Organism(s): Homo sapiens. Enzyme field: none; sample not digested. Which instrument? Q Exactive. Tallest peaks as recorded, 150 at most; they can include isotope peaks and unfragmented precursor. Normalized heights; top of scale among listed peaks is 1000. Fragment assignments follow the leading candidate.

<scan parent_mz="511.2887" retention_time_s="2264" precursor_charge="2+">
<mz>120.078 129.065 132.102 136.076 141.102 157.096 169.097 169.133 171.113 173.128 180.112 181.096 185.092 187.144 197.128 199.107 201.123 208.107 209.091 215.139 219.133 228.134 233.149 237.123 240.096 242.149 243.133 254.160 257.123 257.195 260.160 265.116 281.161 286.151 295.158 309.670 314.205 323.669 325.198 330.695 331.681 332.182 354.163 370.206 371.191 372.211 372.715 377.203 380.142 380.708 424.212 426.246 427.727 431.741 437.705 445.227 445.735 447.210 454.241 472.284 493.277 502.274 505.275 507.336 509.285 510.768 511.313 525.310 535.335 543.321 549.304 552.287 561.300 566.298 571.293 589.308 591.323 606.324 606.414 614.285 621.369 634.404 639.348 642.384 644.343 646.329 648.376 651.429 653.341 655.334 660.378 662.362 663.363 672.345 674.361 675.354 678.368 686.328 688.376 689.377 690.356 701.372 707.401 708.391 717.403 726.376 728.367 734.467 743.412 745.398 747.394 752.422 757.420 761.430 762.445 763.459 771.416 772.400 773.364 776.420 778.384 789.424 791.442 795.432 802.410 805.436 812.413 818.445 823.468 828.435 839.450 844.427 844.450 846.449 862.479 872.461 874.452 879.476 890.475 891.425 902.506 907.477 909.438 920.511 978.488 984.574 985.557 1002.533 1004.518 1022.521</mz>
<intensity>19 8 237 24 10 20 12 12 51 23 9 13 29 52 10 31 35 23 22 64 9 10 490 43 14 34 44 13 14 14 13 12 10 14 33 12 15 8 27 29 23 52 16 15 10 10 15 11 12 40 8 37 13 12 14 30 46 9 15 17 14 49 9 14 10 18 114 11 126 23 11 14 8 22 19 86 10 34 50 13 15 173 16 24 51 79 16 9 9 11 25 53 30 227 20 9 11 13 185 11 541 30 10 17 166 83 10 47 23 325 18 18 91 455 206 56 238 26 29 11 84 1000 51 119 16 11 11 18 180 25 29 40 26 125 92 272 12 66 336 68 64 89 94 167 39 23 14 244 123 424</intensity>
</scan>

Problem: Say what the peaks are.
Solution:
y1 132.102
imm(Y) 136.076
int(PA-CO) 141.102
int(PA) 169.097
a2 171.113
int(TV-CO) 173.128
b2-H2O 181.096
b2 199.107
int(TV) 201.123
y2-H2O 215.139
y2 233.149
int(YT-CO) 237.123
a3 242.149
int(YT) 265.116
b5-H2O++ 286.151
b5++ 295.158
y3-H2O 314.205
int(PAR) 325.198
b4 426.246
b8++ 445.735
b5-H2O 571.293
b5 589.308
a6 662.362
a6 isotope 663.363
b6-H2O 672.345
int(PARYTV) 688.376
int(PARYTV) isotope 689.377
b6 690.356
y6 752.422
a7 761.430
b7-H2O 771.416
b7-NH3 772.400
b7 789.424
y7 823.468
a8 862.479
b8-H2O 872.461
b8 890.475
y8-H2O 902.506
y8 920.511

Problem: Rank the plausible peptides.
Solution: TPARYTVTL
Chance of being right: 0.99

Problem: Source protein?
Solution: Protein FAM210A (FAM210A, Q96ND0), residues 198 to 206.

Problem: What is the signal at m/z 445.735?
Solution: The ion b8++ gives the peak at m/z 445.735; it corresponds to the first 8 residues (TPARYTVT), charge 2+.

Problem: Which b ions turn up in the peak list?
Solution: b2, b4, b5, b6, b7 and b8.